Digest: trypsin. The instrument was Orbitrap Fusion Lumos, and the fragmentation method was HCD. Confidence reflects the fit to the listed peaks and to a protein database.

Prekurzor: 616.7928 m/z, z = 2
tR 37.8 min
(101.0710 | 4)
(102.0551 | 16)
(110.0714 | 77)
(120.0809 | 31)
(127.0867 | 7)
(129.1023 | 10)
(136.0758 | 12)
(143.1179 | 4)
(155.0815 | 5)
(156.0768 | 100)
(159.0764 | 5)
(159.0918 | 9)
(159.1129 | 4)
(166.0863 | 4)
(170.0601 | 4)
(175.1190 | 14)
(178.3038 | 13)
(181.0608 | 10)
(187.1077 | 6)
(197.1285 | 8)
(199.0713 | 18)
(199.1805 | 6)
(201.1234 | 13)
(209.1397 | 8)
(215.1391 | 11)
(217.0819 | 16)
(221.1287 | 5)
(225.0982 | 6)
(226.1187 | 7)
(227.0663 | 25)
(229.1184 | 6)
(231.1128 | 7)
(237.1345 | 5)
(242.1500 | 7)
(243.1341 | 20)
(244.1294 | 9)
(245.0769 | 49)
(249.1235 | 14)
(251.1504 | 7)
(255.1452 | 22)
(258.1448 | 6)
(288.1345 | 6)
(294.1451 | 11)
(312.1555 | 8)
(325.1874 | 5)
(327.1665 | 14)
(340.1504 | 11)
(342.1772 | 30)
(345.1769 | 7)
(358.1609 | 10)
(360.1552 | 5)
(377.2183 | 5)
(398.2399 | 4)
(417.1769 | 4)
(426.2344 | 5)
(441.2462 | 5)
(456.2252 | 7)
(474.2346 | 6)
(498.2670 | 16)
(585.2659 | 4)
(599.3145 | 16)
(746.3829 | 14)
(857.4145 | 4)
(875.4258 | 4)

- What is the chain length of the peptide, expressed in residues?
  A total of 11 residues.

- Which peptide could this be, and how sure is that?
  EDLEFTGVSVH (0.99)

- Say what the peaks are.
  a1 102.0551, Imm-H 110.0714, Imm-F 120.0809, y1 156.0768, internal TG 159.0764, internal VS-CO 159.1129, internal VS 187.1077, internal DL-CO 201.1234, internal LE-CO 215.1391, a2 217.0819, internal FT-CO 221.1287, internal GVS-H2O 226.1187, b2-H2O 227.0663, internal DL 229.1184, internal FT-H2O 231.1128, y2-H2O 237.1345, internal LE 243.1341, internal GVS 244.1294, b2 245.0769, internal FT 249.1235, y2 255.1452, internal TGV 258.1448, b3-H2O 340.1504, y3 342.1772, internal TGVS 345.1769, b3 358.1609, y4 441.2462, y5 498.2670, y6 599.3145, y7 746.3829, y8-H2O 857.4145, y8 875.4258

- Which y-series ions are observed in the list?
  y1, y2, y3, y4, y5, y6, y7 and y8.

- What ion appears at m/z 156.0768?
  m/z 156.0768 is labelled y1, which refers to the last residue (H), charge 1+.

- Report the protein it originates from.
  Tyrosinase copper-binding domain-containing protein (O3P69_015072, A0AAW0T4A0), residues 427 to 437.

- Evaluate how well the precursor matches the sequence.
  Theoretical m/z = 616.7933, thus error = -0.8 ppm.